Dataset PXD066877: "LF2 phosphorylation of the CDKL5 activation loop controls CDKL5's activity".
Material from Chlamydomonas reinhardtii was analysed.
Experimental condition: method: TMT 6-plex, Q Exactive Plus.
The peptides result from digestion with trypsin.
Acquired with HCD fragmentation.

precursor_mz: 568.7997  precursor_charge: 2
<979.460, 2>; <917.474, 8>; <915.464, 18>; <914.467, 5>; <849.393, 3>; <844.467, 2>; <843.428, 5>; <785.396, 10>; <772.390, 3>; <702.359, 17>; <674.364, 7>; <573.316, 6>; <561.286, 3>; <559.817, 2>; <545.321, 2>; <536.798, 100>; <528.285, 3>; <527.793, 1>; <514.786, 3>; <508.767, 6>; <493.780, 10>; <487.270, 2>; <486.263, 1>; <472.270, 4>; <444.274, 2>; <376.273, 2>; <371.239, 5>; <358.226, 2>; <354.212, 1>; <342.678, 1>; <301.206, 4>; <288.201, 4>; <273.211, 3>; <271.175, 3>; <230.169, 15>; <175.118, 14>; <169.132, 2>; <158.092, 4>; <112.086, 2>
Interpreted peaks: {"y1": 175.118, "y2": 288.201, "b1": 301.206, "b2": 358.226, "b3": 472.270, "b4": 573.316, "b5": 702.359, "b6": 849.393, "y1-NH3": 158.092, "y2-NH3": 271.175, "y3-CH4SO": 371.239, "y7-CH4SO": 772.390, "b6-CH4SO": 785.396, "a1": 273.211, "a3": 444.274, "a4": 545.321, "a5": 674.364, "precursor-CH4SO^2": 536.798, "Imm-R-NH3": 112.086, "whole tag": 230.169}
Leading candidate: (+229.16)-AGNTEM(+15.99)IR
P(correct): 99%
Not ruled out: none
Chemical formula: C43[13C]4H82N13[15N]O16S; Theoretical neutral mass: 1135.5858 Da; Error: -0.9 ppm; Matched intensity: 73%; Protein: Uncharacterized protein (CHLRE_02g097227v5, A0A2K3E239); Species: Chlamydomonas reinhardtii